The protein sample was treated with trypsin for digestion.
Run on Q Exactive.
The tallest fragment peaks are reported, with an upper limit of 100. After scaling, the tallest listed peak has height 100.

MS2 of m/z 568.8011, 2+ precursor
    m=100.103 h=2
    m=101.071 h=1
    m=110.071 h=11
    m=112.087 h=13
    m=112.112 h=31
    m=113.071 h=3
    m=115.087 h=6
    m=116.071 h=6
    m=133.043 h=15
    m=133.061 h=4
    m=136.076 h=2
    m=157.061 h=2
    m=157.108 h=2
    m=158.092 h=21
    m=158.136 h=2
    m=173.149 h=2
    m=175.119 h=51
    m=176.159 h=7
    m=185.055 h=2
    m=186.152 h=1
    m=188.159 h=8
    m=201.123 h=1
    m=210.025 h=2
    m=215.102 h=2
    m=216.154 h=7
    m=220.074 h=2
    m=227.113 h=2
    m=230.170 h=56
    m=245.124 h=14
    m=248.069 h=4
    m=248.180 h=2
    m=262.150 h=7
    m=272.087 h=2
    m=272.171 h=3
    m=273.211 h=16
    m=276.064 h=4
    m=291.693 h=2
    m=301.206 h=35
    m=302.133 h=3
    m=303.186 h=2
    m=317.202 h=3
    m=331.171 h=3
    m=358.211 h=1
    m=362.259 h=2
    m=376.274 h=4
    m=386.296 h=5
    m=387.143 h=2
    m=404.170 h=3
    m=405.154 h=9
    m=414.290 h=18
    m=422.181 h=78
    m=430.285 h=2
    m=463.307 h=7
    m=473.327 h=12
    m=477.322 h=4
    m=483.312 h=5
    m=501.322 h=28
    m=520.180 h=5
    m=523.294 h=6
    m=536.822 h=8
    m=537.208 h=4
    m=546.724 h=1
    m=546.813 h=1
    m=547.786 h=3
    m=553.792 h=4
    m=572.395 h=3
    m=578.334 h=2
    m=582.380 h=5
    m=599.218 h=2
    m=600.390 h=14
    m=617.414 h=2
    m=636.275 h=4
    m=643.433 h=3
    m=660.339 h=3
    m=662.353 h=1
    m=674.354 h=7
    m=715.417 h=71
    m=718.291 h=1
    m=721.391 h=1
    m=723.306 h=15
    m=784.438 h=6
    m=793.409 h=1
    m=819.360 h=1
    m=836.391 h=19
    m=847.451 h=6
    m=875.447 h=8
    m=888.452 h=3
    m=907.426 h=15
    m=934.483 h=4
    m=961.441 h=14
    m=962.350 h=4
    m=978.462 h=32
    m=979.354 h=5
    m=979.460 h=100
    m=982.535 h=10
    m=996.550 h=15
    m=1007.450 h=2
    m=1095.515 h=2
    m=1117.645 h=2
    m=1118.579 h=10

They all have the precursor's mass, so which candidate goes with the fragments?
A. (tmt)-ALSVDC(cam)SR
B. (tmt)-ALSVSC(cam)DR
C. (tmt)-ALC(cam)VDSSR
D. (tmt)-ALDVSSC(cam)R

A
Looking at matched b and y ions, we get 13 for A, 10 for B, 7 for C and 7 for D.

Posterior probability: 99%
Assignments: 422.181 (y3), 715.417 (b5), 230.170 (whole tag), 175.119 (y1), 301.206 (b1), 501.322 (b3), 158.092 (y1-NH3), 836.391 (y7), 414.290 (b2), 273.211 (a1), 723.306 (y6), 133.043 (immonium C(cam)), 600.390 (b4), 245.124 (y2-NH3), 112.087 (immonium R-NH3), 473.327 (a3), 405.154 (y3-NH3), 875.447 (b6), 262.150 (y2), 847.451 (a6), 483.312 (b3-H2O), 582.380 (b4-H2O), 386.296 (a2), 520.180 (y4-NH3), 537.208 (y4), 248.069 (int(C(cam)S)), 636.275 (y5), 276.064 (int(DC(cam))), 404.170 (y3-H2O), 572.395 (a4), 302.133 (int(SVD)), 220.074 (int(C(cam)S-CO)), 157.108 (y1-H2O), 215.102 (int(VD)), 201.123 (int(LS)), 819.360 (y7-NH3)